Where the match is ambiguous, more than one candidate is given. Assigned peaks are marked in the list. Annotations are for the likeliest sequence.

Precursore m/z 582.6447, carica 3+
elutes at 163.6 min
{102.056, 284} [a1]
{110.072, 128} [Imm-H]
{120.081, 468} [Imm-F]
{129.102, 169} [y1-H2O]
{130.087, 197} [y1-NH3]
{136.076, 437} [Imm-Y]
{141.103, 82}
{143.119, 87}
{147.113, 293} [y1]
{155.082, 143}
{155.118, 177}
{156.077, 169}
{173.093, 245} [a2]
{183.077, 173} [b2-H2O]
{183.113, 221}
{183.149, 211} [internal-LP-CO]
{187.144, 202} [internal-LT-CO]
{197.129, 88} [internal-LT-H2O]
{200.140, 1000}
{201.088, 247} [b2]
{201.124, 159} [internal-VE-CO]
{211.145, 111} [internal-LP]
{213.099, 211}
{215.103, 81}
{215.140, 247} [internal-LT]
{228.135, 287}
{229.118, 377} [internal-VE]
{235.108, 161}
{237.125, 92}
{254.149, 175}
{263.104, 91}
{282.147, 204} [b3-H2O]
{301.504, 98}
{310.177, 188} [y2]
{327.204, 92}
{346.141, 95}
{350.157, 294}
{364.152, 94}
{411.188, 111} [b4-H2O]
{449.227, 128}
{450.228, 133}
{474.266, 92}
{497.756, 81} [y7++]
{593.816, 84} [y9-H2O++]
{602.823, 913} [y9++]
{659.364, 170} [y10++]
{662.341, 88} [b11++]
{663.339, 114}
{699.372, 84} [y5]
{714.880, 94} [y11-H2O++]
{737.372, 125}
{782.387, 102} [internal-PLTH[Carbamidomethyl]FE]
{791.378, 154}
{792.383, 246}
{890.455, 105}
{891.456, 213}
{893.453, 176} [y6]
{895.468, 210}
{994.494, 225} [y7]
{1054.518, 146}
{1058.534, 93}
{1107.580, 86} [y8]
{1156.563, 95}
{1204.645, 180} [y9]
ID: EAVELPLTH[Carbamidomethyl]FELYK (prob. 90%)
Modified residues: carbamidomethylation on H9
Precursor error: +5.0 ppm
Explained intensity: 55%
Backbone bonds with an ion: 10 of 13
Measured neutral mass: 1744.912 Da

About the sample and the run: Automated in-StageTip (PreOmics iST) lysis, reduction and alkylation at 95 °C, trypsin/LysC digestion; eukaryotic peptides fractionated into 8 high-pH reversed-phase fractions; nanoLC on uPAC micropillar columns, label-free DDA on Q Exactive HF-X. The sample: organism: Gallus gallus; fraction: high-pH fraction 7. Proteins were cut into peptides with trypsin. Dissociation method: HCD.